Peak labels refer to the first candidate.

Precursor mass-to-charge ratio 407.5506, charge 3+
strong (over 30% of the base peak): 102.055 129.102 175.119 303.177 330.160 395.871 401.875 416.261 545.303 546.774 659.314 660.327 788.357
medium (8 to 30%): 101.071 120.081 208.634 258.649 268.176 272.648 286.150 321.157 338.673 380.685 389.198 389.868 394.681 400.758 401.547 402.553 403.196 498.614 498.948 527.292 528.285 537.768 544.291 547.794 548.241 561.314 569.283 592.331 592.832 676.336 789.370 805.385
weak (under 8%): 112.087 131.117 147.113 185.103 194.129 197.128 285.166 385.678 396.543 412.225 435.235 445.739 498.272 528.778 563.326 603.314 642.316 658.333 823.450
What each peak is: 175.12 y_1 +R, 303.18 y_2 +Q, 416.26 y_3 +L, 208.63 y_3^2+, 545.30 y_4 +E, 660.33 y_5 +D, 789.37 y_6 +E, 546.77 y_8^2+ +RF, 561.31 b_4, 676.34 b_5 +D, 338.67 b_5^2+, 805.39 b_6 +E, 403.20 b_6^2+, 285.17 y_2-H2O, 286.15 y_2-NH3, 527.29 y_4-H2O, 642.32 y_5-H2O, 537.77 y_8-H2O^2+, 268.18 b_2-NH3, 544.29 b_4-NH3, 272.65 b_4-NH3^2+, 658.33 b_5-H2O, 659.31 b_5-NH3, 330.16 b_5-NH3^2+, 788.36 b_6-NH3, 394.68 b_6-NH3^2+, 401.55 p-H2O^3+, 401.88 p-NH3^3+, 548.24 int(RFED), 101.07 imm(Q), 102.06 imm(E), 112.09 imm(R-NH3), 120.08 imm(F)
Sequence: KRFEDELQR 0.99
Chemical formula: C52H85N17O17 | Mass error: -0.8 ppm | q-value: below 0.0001 | Order not shown by the fragments: R2-F3

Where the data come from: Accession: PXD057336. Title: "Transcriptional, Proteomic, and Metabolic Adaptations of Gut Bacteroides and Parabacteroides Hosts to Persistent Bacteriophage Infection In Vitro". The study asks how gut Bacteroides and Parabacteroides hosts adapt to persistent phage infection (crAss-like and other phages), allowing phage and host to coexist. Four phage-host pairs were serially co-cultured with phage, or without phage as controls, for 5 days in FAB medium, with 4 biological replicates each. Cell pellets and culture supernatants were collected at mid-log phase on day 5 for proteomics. Digestion was done with trypsin. Spectra were acquired by HCD fragmentation; the instrument was Orbitrap Exploris 480.